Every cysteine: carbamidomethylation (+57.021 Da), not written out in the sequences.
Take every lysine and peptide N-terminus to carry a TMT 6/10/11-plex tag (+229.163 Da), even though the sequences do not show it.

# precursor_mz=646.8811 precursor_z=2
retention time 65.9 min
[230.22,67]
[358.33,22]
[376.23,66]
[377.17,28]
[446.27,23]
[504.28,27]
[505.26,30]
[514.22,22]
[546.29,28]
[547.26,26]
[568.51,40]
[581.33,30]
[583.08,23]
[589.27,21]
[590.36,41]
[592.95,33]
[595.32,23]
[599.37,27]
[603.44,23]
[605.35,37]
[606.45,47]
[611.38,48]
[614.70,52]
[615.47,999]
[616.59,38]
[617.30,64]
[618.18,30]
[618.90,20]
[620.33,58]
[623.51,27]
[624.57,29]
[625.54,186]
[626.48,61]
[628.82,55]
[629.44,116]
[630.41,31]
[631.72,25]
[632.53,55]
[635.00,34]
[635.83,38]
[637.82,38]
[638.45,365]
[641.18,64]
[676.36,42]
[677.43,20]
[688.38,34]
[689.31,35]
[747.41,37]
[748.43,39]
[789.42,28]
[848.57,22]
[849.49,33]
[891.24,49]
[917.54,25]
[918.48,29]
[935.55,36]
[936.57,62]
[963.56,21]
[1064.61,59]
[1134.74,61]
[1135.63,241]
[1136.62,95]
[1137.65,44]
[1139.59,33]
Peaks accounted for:
mz,ion
376.23,y1
504.28,y2
605.35,y3
676.36,y4
747.41,y5
848.57,y6
935.55,y7
546.29,b4
617.30,b5
688.38,b6
789.42,b7
918.48,y7-NH3
599.37,b5-H2O
618.18,b5 M+1
677.43,y4 M+1
Sequence: GASTAATQK
Confidence: 99%
Alternatives: none
Molecular formula: C49[13C]8H99N13[15N]2O18; Calculated monoisotopic mass: 1291.7502 Da; Mass error: -1.9 ppm; Intensity explained: 13%; Backbone bonds with an ion: 7 of 8; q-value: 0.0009; Source protein: Apoptotic chromatin condensation inducer in the nucleus (Acin1, E9PST5); Peptide ends: one end was not made by the enzyme

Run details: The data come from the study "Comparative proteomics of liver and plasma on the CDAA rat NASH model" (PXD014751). Taxon: Rattus norvegicus. Sample conditions: strain: Han Wistar (RjHan:WI); time: 12 weeks on diet; diet: CDAA and CSAA animals mixed in one TMT plex. Protease: trypsin. Spectra were acquired by CID fragmentation; the instrument was Orbitrap Fusion Lumos. Low-resolution MS/MS; allow 0.5 m/z on fragment masses.